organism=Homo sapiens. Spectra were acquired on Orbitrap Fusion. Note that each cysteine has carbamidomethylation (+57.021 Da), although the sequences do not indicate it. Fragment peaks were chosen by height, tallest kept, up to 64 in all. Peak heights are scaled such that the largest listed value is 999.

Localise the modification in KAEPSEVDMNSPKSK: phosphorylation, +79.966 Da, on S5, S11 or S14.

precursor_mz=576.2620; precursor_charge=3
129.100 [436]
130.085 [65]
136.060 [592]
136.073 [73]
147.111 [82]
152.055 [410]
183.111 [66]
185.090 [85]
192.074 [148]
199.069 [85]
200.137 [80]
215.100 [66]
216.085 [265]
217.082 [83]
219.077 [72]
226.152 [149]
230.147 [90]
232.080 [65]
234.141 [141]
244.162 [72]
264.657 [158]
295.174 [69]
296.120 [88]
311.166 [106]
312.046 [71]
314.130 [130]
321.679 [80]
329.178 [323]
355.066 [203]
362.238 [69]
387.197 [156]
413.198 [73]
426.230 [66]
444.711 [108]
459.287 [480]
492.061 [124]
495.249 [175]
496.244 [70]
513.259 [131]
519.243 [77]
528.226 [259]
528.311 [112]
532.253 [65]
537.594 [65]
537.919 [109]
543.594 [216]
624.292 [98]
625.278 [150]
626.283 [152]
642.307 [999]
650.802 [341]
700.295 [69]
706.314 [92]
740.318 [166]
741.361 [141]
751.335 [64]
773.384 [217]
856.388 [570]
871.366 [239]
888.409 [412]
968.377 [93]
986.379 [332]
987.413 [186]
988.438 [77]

With the modification on S11 there is a fit to y4 2+ at 230.147, y2 at 234.141 and y4 at 459.287; with it on S14 there is not. The evidence from b6 at 642.307, b8 at 856.388 and y8 at 986.379 fits S11 and not S5. The modification sits at S11, so the peptide is KAEPSEVDMNS[+79.9663]PKSK.

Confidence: confident, 99%
Fragment ions:
| m/z | ion |
|---|---|
| 129.100 | y1-H2O |
| 130.085 | y1-NH3 |
| 147.111 | y1 |
| 183.111 | b2-NH3 |
| 185.090 | internal-PS |
| 199.069 | internal-SE-H2O |
| 200.137 | b2 |
| 215.100 | internal-VD |
| 217.082 | internal-SE |
| 226.152 | internal-PK |
| 230.147 | y4 2+ |
| 234.141 | y2 |
| 264.657 | y5-H3PO4 2+ |
| 296.120 | internal-EPS-H2O |
| 311.166 | b3-H2O |
| 314.130 | internal-EPS |
| 321.679 | y6-H3PO4 2+ |
| 329.178 | b3 |
| 362.238 | y3 |
| 387.197 | y7-H3PO4 2+ |
| 413.198 | internal-PSEV |
| 426.230 | b4 |
| 444.711 | y8-H3PO4 2+ |
| 459.287 | y4 |
| 495.249 | b5-H2O |
| 496.244 | b5-H2O isotope |
| 513.259 | b5 |
| 528.226 | internal-PSEVD |
| 528.311 | y5-H3PO4 |
| 543.594 | precursor-H3PO4 3+ |
| 624.292 | b6-H2O |
| 625.278 | b6-NH3 |
| 626.283 | y5 |
| 642.307 | b6 |
| 650.802 | y12-H3PO4 2+ |
| 740.318 | y6 |
| 741.361 | b7 |
| 773.384 | y7-H3PO4 |
| 856.388 | b8 |
| 871.366 | y7 |
| 888.409 | y8-H3PO4 |
| 968.377 | y8-H2O |
| 986.379 | y8 |